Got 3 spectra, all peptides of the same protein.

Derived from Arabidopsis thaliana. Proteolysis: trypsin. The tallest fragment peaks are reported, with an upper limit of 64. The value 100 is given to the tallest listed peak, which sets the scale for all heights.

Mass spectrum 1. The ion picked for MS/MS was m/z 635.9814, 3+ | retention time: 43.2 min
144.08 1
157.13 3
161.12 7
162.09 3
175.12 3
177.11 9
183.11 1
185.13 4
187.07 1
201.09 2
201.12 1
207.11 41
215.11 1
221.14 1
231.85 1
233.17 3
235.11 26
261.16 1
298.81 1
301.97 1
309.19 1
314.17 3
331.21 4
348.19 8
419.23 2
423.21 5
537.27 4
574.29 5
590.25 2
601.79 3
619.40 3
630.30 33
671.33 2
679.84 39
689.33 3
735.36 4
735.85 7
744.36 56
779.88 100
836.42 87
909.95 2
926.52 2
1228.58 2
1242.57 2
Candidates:
  SFLAEVGEVERDNEVGR (confidence 99%)
Fragment annotation:
175.12,y1
331.21,y3
574.29,y5
689.33,y6
423.21,y7++
537.27,y9++
601.79,y10++
630.30,y11++
679.84,y12++
744.36,y13++
779.88,y14++
836.42,y15++
909.95,y16++
235.11,b2
348.19,b3
419.23,b4
215.11,y2-NH3
1242.57,y11-NH3
671.33,y12-NH3++
735.36,y13-H2O++
735.85,y13-NH3++
207.11,a2
157.13,int LA-CO
185.13,int LA
187.07,int GE
201.09,int AE
233.17,int FL-CO
261.16,int FL
314.17,int LAE

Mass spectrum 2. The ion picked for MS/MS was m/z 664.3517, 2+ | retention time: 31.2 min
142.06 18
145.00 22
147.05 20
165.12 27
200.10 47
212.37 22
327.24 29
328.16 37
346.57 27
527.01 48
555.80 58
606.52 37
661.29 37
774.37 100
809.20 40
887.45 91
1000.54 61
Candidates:
  AQQLLLNDQER (confidence 99%)
Fragment annotation:
661.29,y5
774.37,y6
887.45,y7
1000.54,y8
200.10,b2
328.16,b3
555.80,y9-H2O++

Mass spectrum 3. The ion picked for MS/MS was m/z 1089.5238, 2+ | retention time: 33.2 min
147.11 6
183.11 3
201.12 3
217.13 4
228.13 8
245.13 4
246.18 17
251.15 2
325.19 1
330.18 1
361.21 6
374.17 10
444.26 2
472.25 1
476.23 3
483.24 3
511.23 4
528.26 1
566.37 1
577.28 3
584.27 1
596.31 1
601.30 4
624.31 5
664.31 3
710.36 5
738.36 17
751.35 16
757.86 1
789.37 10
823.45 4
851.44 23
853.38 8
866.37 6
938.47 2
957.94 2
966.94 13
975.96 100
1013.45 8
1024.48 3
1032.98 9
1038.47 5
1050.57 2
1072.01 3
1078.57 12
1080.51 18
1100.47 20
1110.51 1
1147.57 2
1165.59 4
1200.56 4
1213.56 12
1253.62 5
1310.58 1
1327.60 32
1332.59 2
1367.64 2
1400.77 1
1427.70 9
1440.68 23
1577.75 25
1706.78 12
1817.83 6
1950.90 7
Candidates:
  LNPFEHLNLSFDSSTDDVK (confidence 99%)
Fragment annotation:
147.11,y1
246.18,y2
361.21,y3
476.23,y4
577.28,y5
664.31,y6
751.35,y7
866.37,y8
1013.45,y9
1100.47,y10
1213.56,y11
1327.60,y12
1440.68,y13
1577.75,y14
789.37,y14++
1706.78,y15
1950.90,y17
975.96,y17++
1032.98,y18++
228.13,b2
325.19,b3
472.25,b4
601.30,b5
738.36,b6
851.44,b7
1078.57,b9
1165.59,b10
1427.70,b12
757.86,b13++
1817.83,b16
966.94,b17++
1310.58,y12-NH3
1024.48,y18-NH3++
584.27,b5-NH3
957.94,b17-H2O++
444.26,a4
710.36,a6
823.45,a7
1050.57,a9
1080.51,parent-H2O++
183.11,int LS-H2O
201.12,int LS
217.13,int PF-CO
245.13,int PF
251.15,int HL
374.17,int PFE
511.23,int PFEH
624.31,int PFEHL

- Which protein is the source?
  Chaperone DnaJ-domain superfamily protein (At5g22080, Q9C580).

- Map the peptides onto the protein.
  SFLAEVGEVERDNEVGR (14-30), LNPFEHLNLSFDSSTDDVK (37-55), AQQLLLNDQER (85-95).

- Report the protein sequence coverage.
  They cover 19% of the protein, 47 of its 246 residues.